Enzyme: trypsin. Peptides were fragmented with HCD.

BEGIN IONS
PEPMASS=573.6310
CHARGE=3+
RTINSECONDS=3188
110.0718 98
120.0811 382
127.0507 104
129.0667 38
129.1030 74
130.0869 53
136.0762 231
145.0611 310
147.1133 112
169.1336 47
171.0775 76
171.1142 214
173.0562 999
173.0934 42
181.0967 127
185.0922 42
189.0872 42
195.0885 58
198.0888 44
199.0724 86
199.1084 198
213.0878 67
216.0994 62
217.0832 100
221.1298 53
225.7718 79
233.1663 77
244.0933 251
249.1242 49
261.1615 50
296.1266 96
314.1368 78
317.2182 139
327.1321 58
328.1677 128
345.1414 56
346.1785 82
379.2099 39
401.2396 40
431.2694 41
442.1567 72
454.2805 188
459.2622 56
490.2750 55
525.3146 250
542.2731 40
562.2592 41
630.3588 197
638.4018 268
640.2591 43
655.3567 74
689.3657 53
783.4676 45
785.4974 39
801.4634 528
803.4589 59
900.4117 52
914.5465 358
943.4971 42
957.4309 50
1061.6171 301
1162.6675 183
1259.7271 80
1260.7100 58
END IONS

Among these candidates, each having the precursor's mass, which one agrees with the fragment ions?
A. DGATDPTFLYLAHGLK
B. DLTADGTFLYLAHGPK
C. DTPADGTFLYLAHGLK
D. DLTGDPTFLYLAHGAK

Option A. b and y ions matched: 15 for A, 1 for B, 12 for C and 1 for D.

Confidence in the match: 99%
Annotation: 147.1133 is y1, 317.2182 is y3, 454.2805 is y4, 525.3146 is y5, 638.4018 is y6, 801.4634 is y7, 401.2396 is y7 2+, 914.5465 is y8, 1061.6171 is y9, 1162.6675 is y10, 1259.7271 is y11, 630.3588 is y11 2+, 173.0562 is b2, 244.0933 is b3, 345.1414 is b4, 129.1030 is y1-H2O, 130.0869 is y1-NH3, 327.1321 is b4-H2O, 442.1567 is b5-H2O, 640.2591 is b7-H2O, 900.4117 is b9-H2O, 145.0611 is a2, 216.0994 is a3, 129.0667 is int. GA, 171.1142 is int. GL, 173.0934 is int. AT, 181.0967 is int. PT-H2O, 185.0922 is int. DP-CO, 189.0872 is int. TD-CO, 195.0885 is int. HG, 199.0724 is int. TD-H2O, 199.1084 is int. PT, 213.0878 is int. DP, 217.0832 is int. TD, 221.1298 is int. TF-CO, 233.1663 is int. FL-CO, 249.1242 is int. TF, 261.1615 is int. FL, 296.1266 is int. TDP-H2O, 314.1368 is int. TDP, 328.1677 is int. PTF-H2O, 346.1785 is int. PTF, 379.2099 is int. LAHG, 459.2622 is int. PTFL, 110.0718 is Imm-H, 120.0811 is Imm-F, 136.0762 is Imm-Y